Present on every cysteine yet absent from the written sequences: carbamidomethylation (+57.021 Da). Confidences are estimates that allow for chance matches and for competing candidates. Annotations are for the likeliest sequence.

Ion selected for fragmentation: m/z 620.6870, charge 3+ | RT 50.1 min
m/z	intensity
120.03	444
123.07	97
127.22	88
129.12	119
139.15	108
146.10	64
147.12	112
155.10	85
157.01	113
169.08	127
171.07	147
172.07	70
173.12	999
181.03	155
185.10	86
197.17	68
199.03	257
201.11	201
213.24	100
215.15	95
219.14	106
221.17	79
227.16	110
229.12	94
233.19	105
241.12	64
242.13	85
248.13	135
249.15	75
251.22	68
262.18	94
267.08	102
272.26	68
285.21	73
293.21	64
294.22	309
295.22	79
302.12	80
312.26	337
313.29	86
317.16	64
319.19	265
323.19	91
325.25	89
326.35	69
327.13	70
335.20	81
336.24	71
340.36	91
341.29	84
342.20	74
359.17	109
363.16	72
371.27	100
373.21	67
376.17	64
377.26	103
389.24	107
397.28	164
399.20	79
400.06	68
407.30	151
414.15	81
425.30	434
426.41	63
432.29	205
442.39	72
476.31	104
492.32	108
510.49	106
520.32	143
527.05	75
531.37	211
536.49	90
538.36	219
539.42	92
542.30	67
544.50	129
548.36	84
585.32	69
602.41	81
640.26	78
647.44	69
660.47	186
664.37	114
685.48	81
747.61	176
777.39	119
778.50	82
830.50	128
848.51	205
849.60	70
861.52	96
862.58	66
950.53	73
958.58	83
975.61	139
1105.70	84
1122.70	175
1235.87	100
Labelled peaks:
y1 +K 147.12
y2 +T 248.13
y3 +A 319.19
y4 +L 432.29
y5 +V 531.37
y6 +E 660.47
y7 +S 747.61
y8 +N 861.52
y9 +N 975.61
y10 +F 1122.70
y11 +L 1235.87
y15^2+ 830.50
b2 +SI 201.11
b4 +PT 399.20
y1-H2O 129.12
a2 173.12
Imm-F 120.03
y8 iso1 862.58
Sequence: SIPTLLLFNNSEVLATK (confidence 0.99)
Modified residues: none
Formula: C85H142N20O26
Monoisotopic mass: 1859.0404 Da
Precursor mass error: -0.7 ppm
Explained intensity: 31%
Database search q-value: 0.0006
Protein: Thioredoxin (trxA, P57653)
Protein positions: 74-90

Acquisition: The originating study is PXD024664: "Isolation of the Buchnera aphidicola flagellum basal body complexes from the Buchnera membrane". Taxonomy: Buchnera aphidicola str. APS (Acyrthosiphon pisum). Sample details: strain: APS (symbiont of Acyrthosiphon pisum); material: Buchnera cells isolated from pea aphids; host: Acyrthosiphon pisum line LSR1, 4th instar. Proteins were proteolysed with trypsin. Instrument: Orbitrap Fusion. The fragment scans are low resolution (about ±0.5 m/z).